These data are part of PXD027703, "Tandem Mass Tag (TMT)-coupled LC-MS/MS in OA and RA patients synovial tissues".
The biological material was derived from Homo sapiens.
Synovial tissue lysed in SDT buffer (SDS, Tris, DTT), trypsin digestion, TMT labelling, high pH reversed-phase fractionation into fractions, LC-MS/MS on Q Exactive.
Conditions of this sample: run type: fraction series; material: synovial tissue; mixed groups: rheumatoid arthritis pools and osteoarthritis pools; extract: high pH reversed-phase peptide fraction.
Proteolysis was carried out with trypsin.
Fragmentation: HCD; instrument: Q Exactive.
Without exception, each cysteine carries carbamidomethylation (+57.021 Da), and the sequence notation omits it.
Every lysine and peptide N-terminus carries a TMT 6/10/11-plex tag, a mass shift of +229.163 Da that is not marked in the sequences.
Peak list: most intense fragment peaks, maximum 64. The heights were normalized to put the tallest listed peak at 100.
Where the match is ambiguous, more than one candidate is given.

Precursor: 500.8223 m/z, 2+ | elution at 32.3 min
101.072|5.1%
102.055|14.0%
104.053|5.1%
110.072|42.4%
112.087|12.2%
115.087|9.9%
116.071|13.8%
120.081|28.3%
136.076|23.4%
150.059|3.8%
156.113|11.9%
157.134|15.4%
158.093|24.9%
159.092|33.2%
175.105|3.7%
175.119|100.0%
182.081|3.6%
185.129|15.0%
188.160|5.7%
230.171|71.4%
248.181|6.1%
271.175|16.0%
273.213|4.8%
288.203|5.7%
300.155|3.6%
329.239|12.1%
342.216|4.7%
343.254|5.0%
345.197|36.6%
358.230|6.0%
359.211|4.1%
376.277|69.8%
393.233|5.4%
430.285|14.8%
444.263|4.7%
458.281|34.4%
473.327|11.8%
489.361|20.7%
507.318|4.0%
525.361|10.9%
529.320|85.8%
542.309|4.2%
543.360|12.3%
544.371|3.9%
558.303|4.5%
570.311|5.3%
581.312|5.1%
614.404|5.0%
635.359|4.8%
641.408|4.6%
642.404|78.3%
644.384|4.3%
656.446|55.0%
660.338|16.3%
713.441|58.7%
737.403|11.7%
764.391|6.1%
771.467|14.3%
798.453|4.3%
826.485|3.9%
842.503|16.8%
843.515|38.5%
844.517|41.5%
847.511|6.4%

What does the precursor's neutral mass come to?
999.630 Da, calculated as (m/z − 1.00728) × 2.

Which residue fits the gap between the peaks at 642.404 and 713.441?
Between the peaks lies a gap of 71.037, matching alanine (A), for which the residue mass is 71.037.

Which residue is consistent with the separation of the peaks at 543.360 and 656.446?
The observed gap, 113.086, agrees with the residue mass of leucine or isoleucine (L/I), 113.084.

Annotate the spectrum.
mz,ion
175.119,y1
288.203,y2
543.360,y5
656.446,y6
345.197,b1
458.281,b2
529.320,b3
642.404,b4
713.441,b5
158.093,y1-NH3
271.175,y2-NH3
342.216,y3-NH3
430.285,a2
614.404,a4
157.134,internal-LA-CO
185.129,internal-LA
112.087,imm(R-NH3)
230.171,intact tag

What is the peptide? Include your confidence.
#1 DLALAIR (99%)

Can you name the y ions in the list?
y1, y2, y5 and y6.

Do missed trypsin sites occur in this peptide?
Zero.

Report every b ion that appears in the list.
b1, b2, b3, b4 and b5.

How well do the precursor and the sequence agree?
Computed m/z 500.8213, giving +2.1 ppm error.